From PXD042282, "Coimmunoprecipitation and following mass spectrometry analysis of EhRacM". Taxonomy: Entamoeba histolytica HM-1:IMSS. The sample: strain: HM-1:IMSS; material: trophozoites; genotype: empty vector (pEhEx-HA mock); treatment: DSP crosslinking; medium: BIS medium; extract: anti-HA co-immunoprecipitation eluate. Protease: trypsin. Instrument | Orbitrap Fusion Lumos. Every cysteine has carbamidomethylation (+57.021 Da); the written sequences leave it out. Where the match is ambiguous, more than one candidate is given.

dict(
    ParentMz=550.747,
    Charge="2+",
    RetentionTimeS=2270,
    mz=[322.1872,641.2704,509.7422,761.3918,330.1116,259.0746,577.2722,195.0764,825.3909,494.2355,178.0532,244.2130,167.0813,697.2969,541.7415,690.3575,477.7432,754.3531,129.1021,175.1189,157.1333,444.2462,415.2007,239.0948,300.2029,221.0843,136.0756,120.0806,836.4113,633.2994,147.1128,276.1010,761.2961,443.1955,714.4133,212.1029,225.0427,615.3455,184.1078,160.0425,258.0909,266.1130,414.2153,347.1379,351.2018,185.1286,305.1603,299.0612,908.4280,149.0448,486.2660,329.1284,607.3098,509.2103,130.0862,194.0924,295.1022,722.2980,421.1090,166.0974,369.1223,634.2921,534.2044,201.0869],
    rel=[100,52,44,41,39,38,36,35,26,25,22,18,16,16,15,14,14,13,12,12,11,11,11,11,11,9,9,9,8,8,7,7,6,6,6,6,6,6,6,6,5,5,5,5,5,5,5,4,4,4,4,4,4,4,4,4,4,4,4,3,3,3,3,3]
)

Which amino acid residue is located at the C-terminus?
Arginine, i.e. R.

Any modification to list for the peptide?
Yes. Modification entry: oxidation on M2 and oxidation on M5.

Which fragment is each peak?
175.1189 y1 +R
322.1872 y2 +F
494.2355 y4 +GD
641.2704 y5 +M(ox)
754.3531 y6 +I
825.3909 y7 +A
276.1010 b2 +QM(ox)
347.1379 b3 +A
305.1603 y2-NH3
577.2722 y5-CH4SO
690.3575 y6-CH4SO
761.3918 y7-CH4SO
908.4280 y8-CH4SO
212.1029 b2-CH4SO
258.0909 b2-H2O
259.0746 b2-NH3
329.1284 b3-H2O
330.1116 b3-NH3
443.1955 b4-NH3
761.2961 b7-H2O
541.7415 precursor-H2O^2+
157.1333 int AI-CO
185.1286 int AI
120.0806 Imm-F

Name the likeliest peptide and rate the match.
QM(ox)AIM(ox)GDFR [confident]

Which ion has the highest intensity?
Identity of m/z 322.1872: y2 - the last 2 residues (FR), charge 1+.

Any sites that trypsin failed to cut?
None were missed.